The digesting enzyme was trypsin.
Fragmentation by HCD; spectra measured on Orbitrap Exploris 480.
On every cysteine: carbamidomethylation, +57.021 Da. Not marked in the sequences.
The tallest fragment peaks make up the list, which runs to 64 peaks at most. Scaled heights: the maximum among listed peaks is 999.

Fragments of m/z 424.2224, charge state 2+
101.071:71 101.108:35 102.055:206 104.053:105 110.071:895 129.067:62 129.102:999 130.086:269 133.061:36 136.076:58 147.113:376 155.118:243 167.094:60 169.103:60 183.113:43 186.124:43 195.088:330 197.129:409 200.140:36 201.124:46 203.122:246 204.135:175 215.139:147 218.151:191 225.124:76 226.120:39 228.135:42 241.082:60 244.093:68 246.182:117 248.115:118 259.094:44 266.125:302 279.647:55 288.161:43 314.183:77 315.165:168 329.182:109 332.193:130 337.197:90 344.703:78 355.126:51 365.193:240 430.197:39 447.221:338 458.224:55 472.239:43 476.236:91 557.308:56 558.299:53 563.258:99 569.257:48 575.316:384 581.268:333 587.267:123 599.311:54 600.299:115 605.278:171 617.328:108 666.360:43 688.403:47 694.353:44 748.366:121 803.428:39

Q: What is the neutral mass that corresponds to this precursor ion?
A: Evaluating 2 × (m/z − 1.00728) gives 846.430 Da.

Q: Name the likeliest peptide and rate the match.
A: VMQQDVK (98%)

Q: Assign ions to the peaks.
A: 147.11 (y1), 246.18 (y2), 617.33 (y5), 748.37 (y6), 129.10 (y1-H2O), 130.09 (y1-NH3), 472.24 (y4-NH3), 599.31 (y5-H2O), 600.30 (y5-NH3), 203.12 (a2), 101.07 (Imm-Q), 101.11 (Imm-K), 104.05 (Imm-M)
Apparently also in the isolation window: HGAVTDIKDQGK, charge 3, m/z 423.56; its peaks: 195.09 (b2), 204.14 (y2), 266.13 (b3), 332.19 (y3), 365.19 (b4), 447.22 (y4), 575.32 (y5), 581.27 (b6), 688.40 (y6), 694.35 (b7), 803.43 (y7)